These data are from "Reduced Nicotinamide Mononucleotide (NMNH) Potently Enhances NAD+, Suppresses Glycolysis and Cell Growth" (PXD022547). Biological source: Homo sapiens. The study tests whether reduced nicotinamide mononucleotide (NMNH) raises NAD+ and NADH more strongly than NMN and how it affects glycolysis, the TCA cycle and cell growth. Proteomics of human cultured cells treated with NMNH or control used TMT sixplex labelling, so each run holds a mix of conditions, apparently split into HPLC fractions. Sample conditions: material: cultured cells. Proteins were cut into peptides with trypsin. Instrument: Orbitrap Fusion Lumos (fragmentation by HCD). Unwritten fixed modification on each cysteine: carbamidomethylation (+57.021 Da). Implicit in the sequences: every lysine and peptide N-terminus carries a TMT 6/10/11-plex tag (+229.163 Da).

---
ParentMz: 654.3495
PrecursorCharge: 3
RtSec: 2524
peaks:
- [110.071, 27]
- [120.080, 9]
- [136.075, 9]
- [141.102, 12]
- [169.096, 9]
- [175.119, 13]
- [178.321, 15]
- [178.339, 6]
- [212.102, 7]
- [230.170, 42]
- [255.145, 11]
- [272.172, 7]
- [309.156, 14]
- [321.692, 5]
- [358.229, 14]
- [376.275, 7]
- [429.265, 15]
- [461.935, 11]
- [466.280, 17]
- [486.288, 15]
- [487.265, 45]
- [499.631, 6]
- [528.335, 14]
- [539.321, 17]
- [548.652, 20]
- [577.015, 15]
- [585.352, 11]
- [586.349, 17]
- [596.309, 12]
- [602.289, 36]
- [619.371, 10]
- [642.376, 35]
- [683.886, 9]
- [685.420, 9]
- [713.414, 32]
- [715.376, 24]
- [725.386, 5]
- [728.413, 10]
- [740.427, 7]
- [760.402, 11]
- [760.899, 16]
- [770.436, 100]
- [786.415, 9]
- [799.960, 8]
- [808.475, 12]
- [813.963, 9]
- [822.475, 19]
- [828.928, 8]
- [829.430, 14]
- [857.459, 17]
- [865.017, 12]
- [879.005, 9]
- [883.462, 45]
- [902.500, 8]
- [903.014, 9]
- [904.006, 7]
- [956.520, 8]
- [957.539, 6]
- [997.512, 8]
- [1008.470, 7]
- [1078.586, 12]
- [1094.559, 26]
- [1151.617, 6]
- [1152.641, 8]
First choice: QAVGGAGPPNPAIN(+0.98)GSAPR, probability 99%
Modified residues: deamidation on N14 | Theoretical neutral mass: 1960.0329 Da | Intensity explained: 57% | Backbone bonds with an ion: 16 of 18 | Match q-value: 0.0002 | Neutral mass: 1960.027 Da
Annotated peaks: 770.436 b7, 883.462 y9, 487.265 y5, 230.170 cleaved tag, 602.289 y6, 642.376 b5, 713.414 b6, 1094.559 y11, 715.376 y7, 429.265 b2, 309.156 internal PPN, 358.229 b1, 528.335 b3, 175.119 y1, 596.309 y12++, 141.102 internal PA-CO, 1078.586 b10, 255.145 y2-NH3, 585.352 b4, 786.415 y8, 169.096 internal PA, 685.420 a6, 997.512 y10, 212.102 internal PN, 272.172 y2